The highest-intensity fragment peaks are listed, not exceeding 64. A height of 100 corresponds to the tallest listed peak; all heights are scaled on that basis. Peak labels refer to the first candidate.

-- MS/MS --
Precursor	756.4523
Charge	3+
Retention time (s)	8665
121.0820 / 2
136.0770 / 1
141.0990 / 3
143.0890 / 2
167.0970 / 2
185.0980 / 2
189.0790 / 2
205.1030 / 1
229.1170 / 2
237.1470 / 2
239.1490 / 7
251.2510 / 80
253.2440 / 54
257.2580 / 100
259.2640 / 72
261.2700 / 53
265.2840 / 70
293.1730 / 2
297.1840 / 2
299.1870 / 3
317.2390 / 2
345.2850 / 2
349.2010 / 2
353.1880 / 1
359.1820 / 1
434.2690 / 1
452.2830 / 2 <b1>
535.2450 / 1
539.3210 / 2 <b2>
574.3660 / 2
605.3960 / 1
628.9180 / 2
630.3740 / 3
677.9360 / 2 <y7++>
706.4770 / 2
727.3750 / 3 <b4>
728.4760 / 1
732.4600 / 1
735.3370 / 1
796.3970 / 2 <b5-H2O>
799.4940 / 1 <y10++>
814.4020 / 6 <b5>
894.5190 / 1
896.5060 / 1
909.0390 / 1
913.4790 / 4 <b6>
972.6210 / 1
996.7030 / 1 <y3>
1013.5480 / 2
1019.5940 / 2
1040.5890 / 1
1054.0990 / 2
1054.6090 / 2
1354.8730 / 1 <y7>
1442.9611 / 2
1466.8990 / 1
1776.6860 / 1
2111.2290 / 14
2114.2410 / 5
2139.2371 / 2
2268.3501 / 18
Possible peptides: {"(+304.21)-FSMGSVVAGMLK(+304.21)K(+304.21)": 0.90}
PTMs: a TMTpro tag on the N-terminus, a TMTpro tag on K12 and a TMTpro tag on K13
Calculated monoisotopic mass: 2266.3363 Da
Precursor error: -0.5 ppm

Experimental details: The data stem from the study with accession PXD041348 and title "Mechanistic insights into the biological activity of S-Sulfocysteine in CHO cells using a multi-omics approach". Material from Cricetulus griseus was analysed. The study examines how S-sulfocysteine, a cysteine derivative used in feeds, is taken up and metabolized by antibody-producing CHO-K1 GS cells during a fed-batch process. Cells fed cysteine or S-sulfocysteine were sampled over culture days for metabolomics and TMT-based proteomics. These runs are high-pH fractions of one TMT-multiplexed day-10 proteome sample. Sample details: run type: fraction series; strain: CHO-K1 GS; material: cells; extract: tryptic peptides, high pH reversed-phase fraction; fraction: fraction 4. Protein digestion was performed with trypsin. Tandem mass spectra were obtained on timsTOF Pro.